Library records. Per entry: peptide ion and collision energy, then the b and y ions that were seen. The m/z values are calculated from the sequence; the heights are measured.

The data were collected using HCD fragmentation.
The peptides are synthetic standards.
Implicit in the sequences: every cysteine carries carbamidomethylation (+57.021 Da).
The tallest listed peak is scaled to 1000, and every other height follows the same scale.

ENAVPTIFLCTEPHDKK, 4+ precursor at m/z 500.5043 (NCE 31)
Mz 147.113 | i 174 | label y1
Mz 244.093 | i 53 | label b2
Mz 275.208 | i 347 | label y2
Mz 312.677 | i 112 | label y5^2+
Mz 315.130 | i 420 | label b3
Mz 376.522 | i 45 | label y9^3+
Mz 390.235 | i 110 | label y3
Mz 414.198 | i 497 | label b4
Mz 425.545 | i 77 | label y10^3+
Mz 427.722 | i 83 | label y7^2+
Mz 463.239 | i 10 | label y11^3+
Mz 507.737 | i 1000 | label y8^2+
Mz 511.251 | i 36 | label b5
Mz 527.294 | i 79 | label y4
Mz 529.273 | i 136 | label y13^3+
Mz 564.279 | i 680 | label y9^2+
Mz 612.299 | i 175 | label b6
Mz 624.346 | i 604 | label y5
Mz 637.814 | i 869 | label y10^2+
Mz 694.356 | i 186 | label y11^2+
Mz 725.383 | i 105 | label b7
Mz 744.879 | i 60 | label y12^2+
Mz 753.389 | i 101 | label y6
Mz 793.406 | i 47 | label y13^2+
Mz 854.437 | i 341 | label y7
Mz 1014.467 | i 307 | label y8
Mz 1127.551 | i 41 | label y9
Mz 1274.620 | i 16 | label y10

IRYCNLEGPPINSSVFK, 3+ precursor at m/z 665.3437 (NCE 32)
Mz 147.113 | i 73 | label y1
Mz 270.192 | i 55 | label b2
Mz 294.181 | i 92 | label y2
Mz 297.147 | i 12 | label b4^2+
Mz 354.168 | i 104 | label b5^2+
Mz 393.250 | i 14 | label y3
Mz 410.710 | i 90 | label b6^2+
Mz 446.250 | i 157 | label y8^2+
Mz 475.232 | i 11 | label b7^2+
Mz 480.282 | i 42 | label y4
Mz 494.777 | i 841 | label y9^2+
Mz 503.742 | i 19 | label b8^2+
Mz 523.287 | i 38 | label y10^2+
Mz 552.269 | i 12 | label b9^2+
Mz 567.314 | i 84 | label y5
Mz 593.286 | i 80 | label b4
Mz 600.795 | i 12 | label b10^2+
Mz 681.357 | i 217 | label y6
Mz 707.329 | i 544 | label b5
Mz 794.441 | i 114 | label y7
Mz 820.413 | i 281 | label b6
Mz 891.493 | i 1000 | label y8
Mz 949.456 | i 459 | label b7
Mz 988.546 | i 325 | label y9
Mz 1006.477 | i 709 | label b8
Mz 1045.568 | i 433 | label y10
Mz 1174.610 | i 104 | label y11

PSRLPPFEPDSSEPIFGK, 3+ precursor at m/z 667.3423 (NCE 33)
Mz 147.113 | i 99 | label y1
Mz 185.092 | i 148 | label b2
Mz 204.134 | i 286 | label y2
Mz 227.642 | i 83 | label b4^2+
Mz 276.169 | i 595 | label b5^2+
Mz 281.173 | i 9 | label y5^2+
Mz 324.695 | i 729 | label b6^2+
Mz 341.193 | i 273 | label b3
Mz 351.203 | i 609 | label y3
Mz 389.211 | i 9 | label y7^2+
Mz 398.229 | i 196 | label b7^2+
Mz 454.277 | i 350 | label b4
Mz 462.751 | i 263 | label b8^2+
Mz 464.287 | i 40 | label y4
Mz 511.277 | i 19 | label b9^2+
Mz 538.767 | i 437 | label y10^2+
Mz 551.330 | i 143 | label b5
Mz 561.340 | i 944 | label y5
Mz 568.790 | i 29 | label b10^2+
Mz 648.383 | i 16 | label b6
Mz 655.822 | i 13 | label b12^2+
Mz 690.382 | i 87 | label y6
Mz 720.344 | i 13 | label b13^2+
Mz 768.870 | i 17 | label b14^2+
Mz 773.875 | i 12 | label y14^2+
Mz 777.414 | i 166 | label y7
Mz 795.451 | i 601 | label b7
Mz 864.446 | i 403 | label y8
Mz 908.467 | i 16 | label y16^2+
Mz 924.494 | i 1000 | label b8
Mz 951.983 | i 11 | label y17^2+
Mz 979.473 | i 359 | label y9
Mz 1076.526 | i 538 | label y10
Mz 1136.573 | i 16 | label b10
Mz 1205.568 | i 24 | label y11
Mz 1352.637 | i 14 | label y12
Mz 1439.680 | i 8 | label b13

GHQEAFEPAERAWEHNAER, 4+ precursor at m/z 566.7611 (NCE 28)
Mz 175.119 | i 46 | label y1
Mz 195.088 | i 285 | label b2
Mz 262.117 | i 17 | label b5^2+
Mz 304.162 | i 17 | label y2
Mz 313.654 | i 65 | label y5^2+
Mz 323.146 | i 70 | label b3
Mz 375.199 | i 39 | label y3
Mz 400.172 | i 40 | label b7^2+
Mz 452.189 | i 50 | label b4
Mz 471.215 | i 21 | label y7^2+
Mz 489.236 | i 647 | label y12^3+
Mz 489.242 | i 647 | label y4
Mz 523.226 | i 104 | label b5
Mz 532.250 | i 21 | label y13^3+
Mz 581.273 | i 42 | label y14^3+
Mz 584.784 | i 22 | label y9^2+
Mz 592.601 | i 41 | label b15^3+
Mz 604.952 | i 40 | label y15^3+
Mz 626.300 | i 44 | label y5
Mz 647.966 | i 51 | label y16^3+
Mz 649.305 | i 46 | label y10^2+
Mz 670.294 | i 148 | label b6
Mz 684.824 | i 60 | label y11^2+
Mz 690.652 | i 69 | label y17^3+
Mz 733.350 | i 1000 | label y12^2+
Mz 736.339 | i 24 | label y18^3+
Mz 755.343 | i 19 | label y6
Mz 755.347 | i 19 | label b13^2+
Mz 797.871 | i 139 | label y13^2+
Mz 799.337 | i 117 | label b7
Mz 819.868 | i 59 | label b14^2+
Mz 871.406 | i 107 | label y14^2+
Mz 906.924 | i 103 | label y15^2+

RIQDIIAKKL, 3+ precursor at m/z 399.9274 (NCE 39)
Mz 132.102 | i 143 | label y1
Mz 260.197 | i 243 | label y2
Mz 270.192 | i 182 | label b2
Mz 388.292 | i 62 | label y3
Mz 398.251 | i 120 | label b3
Mz 459.329 | i 91 | label y4
Mz 513.278 | i 1000 | label b4
Mz 572.413 | i 41 | label y5
Mz 626.362 | i 108 | label b5
Mz 739.446 | i 20 | label b6

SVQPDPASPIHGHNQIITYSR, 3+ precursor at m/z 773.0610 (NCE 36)
Mz 175.119 | i 111 | label y1
Mz 187.108 | i 273 | label b2
Mz 315.166 | i 94 | label b3
Mz 526.262 | i 210 | label y4
Mz 566.299 | i 89 | label y9^2+
Mz 639.346 | i 178 | label y5
Mz 663.339 | i 522 | label y11^2+
Mz 752.430 | i 87 | label y6
Mz 768.408 | i 459 | label y13^2+
Mz 811.924 | i 330 | label y14^2+
Mz 847.442 | i 84 | label y15^2+
Mz 880.489 | i 70 | label y7
Mz 895.968 | i 1000 | label y16^2+
Mz 896.460 | i 461 | label b17^2+
Mz 994.532 | i 216 | label y8
Mz 1002.008 | i 90 | label y18^2+
Mz 1131.591 | i 262 | label y9
Mz 1188.612 | i 617 | label y10
Mz 1325.671 | i 312 | label y11
Mz 1438.755 | i 82 | label y12
Mz 1535.808 | i 98 | label y13
Mz 1622.840 | i 65 | label y14

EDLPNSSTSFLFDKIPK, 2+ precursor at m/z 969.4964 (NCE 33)
Mz 147.113 | i 98 | label y1
Mz 244.166 | i 1000 | label y2
Mz 245.077 | i 359 | label b2
Mz 357.250 | i 76 | label y3
Mz 358.161 | i 57 | label b3
Mz 455.214 | i 7 | label b4
Mz 485.345 | i 111 | label y4
Mz 569.257 | i 5 | label b5
Mz 600.372 | i 66 | label y5
Mz 685.372 | i 9 | label y12^2+
Mz 742.393 | i 45 | label y13^2+
Mz 747.440 | i 86 | label y6
Mz 790.920 | i 542 | label y14^2+
Mz 847.462 | i 111 | label y15^2+
Mz 860.524 | i 73 | label y7
Mz 1007.592 | i 54 | label y8
Mz 1078.469 | i 30 | label b10
Mz 1094.625 | i 98 | label y9
Mz 1191.553 | i 9 | label b11
Mz 1195.672 | i 78 | label y10
Mz 1282.704 | i 92 | label y11
Mz 1369.736 | i 90 | label y12
Mz 1483.779 | i 58 | label y13
Mz 1580.832 | i 90 | label y14
Mz 1694.827 | i 27 | label b15